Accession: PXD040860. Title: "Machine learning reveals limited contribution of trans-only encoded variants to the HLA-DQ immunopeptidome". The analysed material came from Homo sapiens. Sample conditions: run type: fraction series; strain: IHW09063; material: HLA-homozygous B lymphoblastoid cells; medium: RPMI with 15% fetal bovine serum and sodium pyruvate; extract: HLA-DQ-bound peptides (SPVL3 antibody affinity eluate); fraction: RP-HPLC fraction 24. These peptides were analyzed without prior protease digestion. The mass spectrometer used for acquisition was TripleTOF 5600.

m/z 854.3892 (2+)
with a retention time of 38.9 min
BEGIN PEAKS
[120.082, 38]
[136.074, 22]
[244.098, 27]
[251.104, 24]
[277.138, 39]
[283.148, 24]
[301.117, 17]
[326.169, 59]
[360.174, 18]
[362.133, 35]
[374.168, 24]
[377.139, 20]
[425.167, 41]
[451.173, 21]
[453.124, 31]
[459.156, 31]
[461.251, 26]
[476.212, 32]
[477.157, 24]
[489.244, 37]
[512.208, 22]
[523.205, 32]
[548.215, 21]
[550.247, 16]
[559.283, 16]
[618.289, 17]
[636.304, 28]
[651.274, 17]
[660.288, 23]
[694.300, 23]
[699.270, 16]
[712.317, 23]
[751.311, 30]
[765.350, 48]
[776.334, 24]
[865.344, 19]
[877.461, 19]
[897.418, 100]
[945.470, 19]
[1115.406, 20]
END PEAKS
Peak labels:
  897.418 y7
  377.139 b3
  712.317 b6
  244.098 y2-H2O
  694.300 b6-H2O
  326.169 int PDL
  636.304 int PDLYF
  765.350 int PDLYFE
  120.082 Imm-F
  136.074 Imm-Y
Leading candidate: FNDYTAVPDLYFEN
ID confidence: low, 60%